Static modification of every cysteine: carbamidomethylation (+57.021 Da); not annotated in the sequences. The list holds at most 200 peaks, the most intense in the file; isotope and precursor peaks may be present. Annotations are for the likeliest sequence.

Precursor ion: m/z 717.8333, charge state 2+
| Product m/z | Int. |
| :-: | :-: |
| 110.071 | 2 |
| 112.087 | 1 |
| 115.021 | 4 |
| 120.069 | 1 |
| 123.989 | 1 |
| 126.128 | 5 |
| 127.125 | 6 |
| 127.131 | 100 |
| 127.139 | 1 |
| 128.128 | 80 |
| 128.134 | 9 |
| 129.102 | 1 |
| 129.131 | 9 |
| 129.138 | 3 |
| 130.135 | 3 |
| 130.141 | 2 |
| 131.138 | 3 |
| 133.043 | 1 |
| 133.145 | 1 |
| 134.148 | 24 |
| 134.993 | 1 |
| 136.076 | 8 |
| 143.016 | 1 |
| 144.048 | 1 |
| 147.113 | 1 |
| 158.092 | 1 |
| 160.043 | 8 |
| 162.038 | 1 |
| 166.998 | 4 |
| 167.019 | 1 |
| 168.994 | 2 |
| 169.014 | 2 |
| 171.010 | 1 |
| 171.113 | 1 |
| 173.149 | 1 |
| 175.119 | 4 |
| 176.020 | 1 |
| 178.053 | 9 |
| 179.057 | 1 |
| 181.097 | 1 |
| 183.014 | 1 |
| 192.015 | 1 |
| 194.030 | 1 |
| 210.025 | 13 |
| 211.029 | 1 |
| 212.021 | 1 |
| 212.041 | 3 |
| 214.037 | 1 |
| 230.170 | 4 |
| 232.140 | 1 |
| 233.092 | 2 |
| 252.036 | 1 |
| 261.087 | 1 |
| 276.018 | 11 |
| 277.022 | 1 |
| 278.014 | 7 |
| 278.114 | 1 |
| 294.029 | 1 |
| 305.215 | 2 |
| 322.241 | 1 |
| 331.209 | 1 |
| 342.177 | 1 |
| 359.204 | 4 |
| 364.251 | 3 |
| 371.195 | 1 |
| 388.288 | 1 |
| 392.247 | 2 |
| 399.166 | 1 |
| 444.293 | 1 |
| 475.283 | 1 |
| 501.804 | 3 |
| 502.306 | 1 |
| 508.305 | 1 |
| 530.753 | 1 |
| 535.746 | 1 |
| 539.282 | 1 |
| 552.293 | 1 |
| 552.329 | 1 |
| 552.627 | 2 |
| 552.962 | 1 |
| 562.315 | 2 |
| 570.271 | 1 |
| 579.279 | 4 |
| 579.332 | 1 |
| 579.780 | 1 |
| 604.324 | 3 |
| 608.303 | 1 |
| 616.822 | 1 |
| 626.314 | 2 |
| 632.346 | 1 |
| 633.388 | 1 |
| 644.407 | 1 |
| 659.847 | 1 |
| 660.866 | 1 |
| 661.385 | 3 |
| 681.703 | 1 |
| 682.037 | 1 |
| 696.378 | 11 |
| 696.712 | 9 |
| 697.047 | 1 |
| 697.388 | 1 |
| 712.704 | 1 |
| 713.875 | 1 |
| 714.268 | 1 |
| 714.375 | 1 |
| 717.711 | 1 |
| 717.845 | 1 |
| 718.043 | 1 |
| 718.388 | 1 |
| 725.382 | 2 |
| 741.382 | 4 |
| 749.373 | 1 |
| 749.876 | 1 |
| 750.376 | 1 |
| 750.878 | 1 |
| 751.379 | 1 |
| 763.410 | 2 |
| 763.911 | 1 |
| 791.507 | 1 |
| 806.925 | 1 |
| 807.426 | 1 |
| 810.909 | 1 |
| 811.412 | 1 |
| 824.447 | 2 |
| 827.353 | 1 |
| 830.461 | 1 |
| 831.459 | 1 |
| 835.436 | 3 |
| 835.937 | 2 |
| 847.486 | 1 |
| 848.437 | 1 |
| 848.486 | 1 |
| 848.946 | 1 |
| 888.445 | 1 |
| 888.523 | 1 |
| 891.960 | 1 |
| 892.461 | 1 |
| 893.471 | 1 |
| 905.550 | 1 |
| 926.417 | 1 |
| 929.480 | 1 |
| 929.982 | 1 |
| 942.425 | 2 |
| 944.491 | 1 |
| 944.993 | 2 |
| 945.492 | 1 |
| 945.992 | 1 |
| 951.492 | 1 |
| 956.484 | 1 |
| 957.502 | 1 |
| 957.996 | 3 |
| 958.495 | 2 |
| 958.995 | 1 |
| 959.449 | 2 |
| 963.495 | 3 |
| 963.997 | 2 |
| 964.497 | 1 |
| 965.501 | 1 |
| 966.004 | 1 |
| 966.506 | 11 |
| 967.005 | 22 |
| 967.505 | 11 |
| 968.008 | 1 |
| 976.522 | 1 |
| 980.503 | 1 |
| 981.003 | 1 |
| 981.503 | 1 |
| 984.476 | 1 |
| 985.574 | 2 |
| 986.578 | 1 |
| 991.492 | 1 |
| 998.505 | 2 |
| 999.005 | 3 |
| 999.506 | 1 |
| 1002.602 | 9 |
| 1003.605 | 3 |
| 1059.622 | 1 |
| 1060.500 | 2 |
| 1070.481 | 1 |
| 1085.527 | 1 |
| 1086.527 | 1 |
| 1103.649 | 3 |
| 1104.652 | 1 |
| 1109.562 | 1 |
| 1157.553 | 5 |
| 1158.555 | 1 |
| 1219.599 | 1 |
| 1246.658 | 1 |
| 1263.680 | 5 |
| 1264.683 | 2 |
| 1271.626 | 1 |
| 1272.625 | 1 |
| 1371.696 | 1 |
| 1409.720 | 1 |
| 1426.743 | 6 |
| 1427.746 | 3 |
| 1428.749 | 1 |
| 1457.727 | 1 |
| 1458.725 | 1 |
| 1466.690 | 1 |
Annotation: 175.119 [y1 +R], 232.140 [y2 +G], 331.209 [y3 +V], 444.293 [y4 +I], 604.324 [y5 +C], 741.382 [y6 +H], 371.195 [y6^2+], 959.449 [y7 +W(+31.99)], 1060.500 [y8 +T], 530.753 [y8^2+], 1157.553 [y9 +P], 579.279 [y9^2+], 278.114 [b2 +YN], 158.092 [y1-NH3], 942.425 [y7-NH3], 570.271 [y9-H2O^2+], 261.087 [b2-NH3], 110.071 [imm H], 112.087 [imm R-NH3], 133.043 [imm C(cam)], 136.076 [imm Y], 579.780 [y9^2+ isotope], 1158.555 [y9 isotope]
What it could be:
#1 YNPTW(+31.99)HCIVGR	0.40
#2 another sequence or form	0.60
Observed mass: 1433.652 Da

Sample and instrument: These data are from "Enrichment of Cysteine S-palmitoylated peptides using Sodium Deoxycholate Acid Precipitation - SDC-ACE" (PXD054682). The study covers Acyrthosiphon pisum and Mus musculus. The study introduces SDC-ACE, an enrichment method for S-palmitoylated peptides based on their co-precipitation with sodium deoxycholate under acidic conditions. It is applied to mouse brain, to six mouse tissues compared by TMTpro labelling, and to brains of diabetic db/db mice versus wild type. Digest: trypsin. Precursor fragmentation: HCD.